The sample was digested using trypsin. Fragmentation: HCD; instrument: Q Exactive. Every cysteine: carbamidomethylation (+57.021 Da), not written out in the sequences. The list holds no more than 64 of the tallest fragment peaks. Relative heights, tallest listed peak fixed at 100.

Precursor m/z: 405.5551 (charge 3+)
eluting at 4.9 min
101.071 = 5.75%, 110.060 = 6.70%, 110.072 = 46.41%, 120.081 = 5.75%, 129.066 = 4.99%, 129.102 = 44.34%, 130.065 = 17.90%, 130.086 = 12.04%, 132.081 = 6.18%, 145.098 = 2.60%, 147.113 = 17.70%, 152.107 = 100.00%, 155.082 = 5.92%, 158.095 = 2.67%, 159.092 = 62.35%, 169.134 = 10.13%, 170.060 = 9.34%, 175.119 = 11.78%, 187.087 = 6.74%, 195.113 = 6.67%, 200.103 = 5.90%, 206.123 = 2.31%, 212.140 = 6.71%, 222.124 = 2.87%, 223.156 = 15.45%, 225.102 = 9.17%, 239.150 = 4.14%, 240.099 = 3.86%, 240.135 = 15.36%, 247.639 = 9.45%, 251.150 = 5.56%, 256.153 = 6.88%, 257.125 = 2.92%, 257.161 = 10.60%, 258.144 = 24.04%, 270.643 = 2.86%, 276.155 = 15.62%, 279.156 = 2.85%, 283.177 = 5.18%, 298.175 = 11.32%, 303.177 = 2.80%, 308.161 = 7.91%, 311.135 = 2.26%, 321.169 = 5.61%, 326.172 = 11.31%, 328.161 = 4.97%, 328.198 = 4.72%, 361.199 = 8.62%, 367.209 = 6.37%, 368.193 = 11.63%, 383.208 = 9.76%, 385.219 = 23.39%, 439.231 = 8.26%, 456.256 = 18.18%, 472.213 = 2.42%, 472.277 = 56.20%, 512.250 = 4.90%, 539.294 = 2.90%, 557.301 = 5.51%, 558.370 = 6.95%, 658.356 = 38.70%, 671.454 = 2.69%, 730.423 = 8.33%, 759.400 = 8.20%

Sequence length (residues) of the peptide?
9 residues in total.

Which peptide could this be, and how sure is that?
KQQATWK[Crotonyl]EK (confidence 0.99)

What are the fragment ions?
m/z 101.071: imm Q
m/z 120.081: b(2)-H2O^2
m/z 129.102: y(1)-H2O
m/z 130.086: y(1)-NH3
m/z 147.113: y(1)
m/z 159.092: imm W
m/z 200.103: int QA
m/z 239.150: b(2)-H2O
m/z 240.135: b(2)-NH3
m/z 257.125: int QQ
m/z 257.161: b(2)
m/z 258.144: y(2)-H2O
m/z 270.643: b(5)-NH3^2
m/z 276.155: y(2)
m/z 279.156: b(5)^2
m/z 298.175: int K[Crotonyl]E-CO
m/z 308.161: int K[Crotonyl]E-H2O
m/z 321.169: y(4)-NH3^2
m/z 326.172: int K[Crotonyl]E
m/z 328.161: int QQA
m/z 367.209: b(3)-H2O
m/z 368.193: b(3)-NH3
m/z 383.208: int WK[Crotonyl]
m/z 385.219: b(3)
m/z 439.231: b(4)-NH3
m/z 456.256: b(4)
m/z 472.277: y(3)
m/z 512.250: int WK[Crotonyl]E
m/z 539.294: b(5)-H2O
m/z 557.301: b(5)
m/z 658.356: y(4)
m/z 759.400: y(5)

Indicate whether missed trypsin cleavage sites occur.
Cleavage did not occur after K1; the total is 1.

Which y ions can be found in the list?
y1, y2, y3, y4 and y5.

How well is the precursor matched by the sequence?
Error -1.7 ppm vs. calculated m/z 405.5558.

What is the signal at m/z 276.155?
The ion at m/z 276.155 is y(2), corresponding to the last 2 residues (EK), charge 1+.